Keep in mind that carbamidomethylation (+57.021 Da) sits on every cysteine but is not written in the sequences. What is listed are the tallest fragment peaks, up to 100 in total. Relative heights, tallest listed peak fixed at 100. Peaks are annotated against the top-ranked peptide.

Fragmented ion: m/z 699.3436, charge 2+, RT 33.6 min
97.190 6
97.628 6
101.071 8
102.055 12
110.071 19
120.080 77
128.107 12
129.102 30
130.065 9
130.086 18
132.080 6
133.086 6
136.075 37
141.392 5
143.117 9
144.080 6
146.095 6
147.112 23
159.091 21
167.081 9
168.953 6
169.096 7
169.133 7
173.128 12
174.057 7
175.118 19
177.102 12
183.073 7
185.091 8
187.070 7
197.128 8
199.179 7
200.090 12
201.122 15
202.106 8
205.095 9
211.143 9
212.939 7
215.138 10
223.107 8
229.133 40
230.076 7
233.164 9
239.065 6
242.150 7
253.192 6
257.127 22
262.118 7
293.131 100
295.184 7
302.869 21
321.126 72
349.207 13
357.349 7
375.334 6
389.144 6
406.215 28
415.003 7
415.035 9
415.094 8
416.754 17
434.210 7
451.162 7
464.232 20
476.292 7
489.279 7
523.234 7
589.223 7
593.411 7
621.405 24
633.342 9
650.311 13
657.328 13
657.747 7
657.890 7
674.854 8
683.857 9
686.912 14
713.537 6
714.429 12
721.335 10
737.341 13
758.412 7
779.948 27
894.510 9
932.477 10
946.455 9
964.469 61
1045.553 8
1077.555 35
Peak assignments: {"120.08": "Imm-F", "129.10": "y1-H2O", "130.09": "y1-NH3", "147.11": "y1", "159.09": "Imm-W", "174.06": "b1", "257.13": "b2-CH4SO", "293.13": "a2", "321.13": "b2", "349.21": "y3", "389.14": "SWD internal", "406.22": "a3", "434.21": "b3", "464.23": "y4", "650.31": "y5", "737.34": "y6", "946.46": "y9-H2O", "964.47": "y9", "1077.56": "y10"}
Shortlist:
1. [Delta:H(2)C(2)]-M[Oxidation]FIGGLSWDTTK [good, 90%]
Modifications: an acetaldehyde adduct on the N-terminus and oxidation on M1
Calculated mass: 1396.6697 Da
Precursor mass error: +2.1 ppm
Share of listed intensity explained: 44%
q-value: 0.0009
Taxon: Mus musculus
Order not shown by the fragments: G4-L6

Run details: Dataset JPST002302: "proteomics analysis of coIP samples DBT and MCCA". organism=Mus musculus. Heart lysates in RIPA buffer immunoprecipitated with anti-DBT, anti-MCCA or IgG on protein G beads; tryptic peptides analysed label-free by nanoLC C18 on Q Exactive HF, positive ESI, data-dependent acquisition. Sample conditions: genotype: wild type; treatment: anti-MCCA antibody pull-down. Digested with trypsin. Fragmented using HCD.